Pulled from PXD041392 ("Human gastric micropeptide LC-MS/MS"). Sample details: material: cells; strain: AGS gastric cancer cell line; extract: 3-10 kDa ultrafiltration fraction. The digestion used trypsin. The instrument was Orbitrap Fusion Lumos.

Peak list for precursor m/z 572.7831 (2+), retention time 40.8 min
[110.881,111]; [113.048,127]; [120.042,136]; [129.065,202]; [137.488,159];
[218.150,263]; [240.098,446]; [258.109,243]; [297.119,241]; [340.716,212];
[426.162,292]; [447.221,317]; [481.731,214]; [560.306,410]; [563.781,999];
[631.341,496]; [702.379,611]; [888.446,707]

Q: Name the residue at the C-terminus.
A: Lysine, i.e. K.

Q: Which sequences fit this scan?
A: QQGEAALNDAK
Confidence: 0.99

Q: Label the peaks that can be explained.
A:
| m/z | ion |
|---|---|
| 218.15 | y2 |
| 240.10 | b2-17 |
| 258.11 | GEA internal |
| 297.12 | b3-17 |
| 426.16 | b4-17 |
| 447.22 | y4 |
| 560.31 | y5 |
| 563.78 | p-18^2+ |
| 631.34 | y6 |
| 702.38 | y7 |
| 888.45 | y9 |

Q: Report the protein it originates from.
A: Keratin, type II cuticular Hb2 (KRT82, Q9NSB4), residues 369 to 379.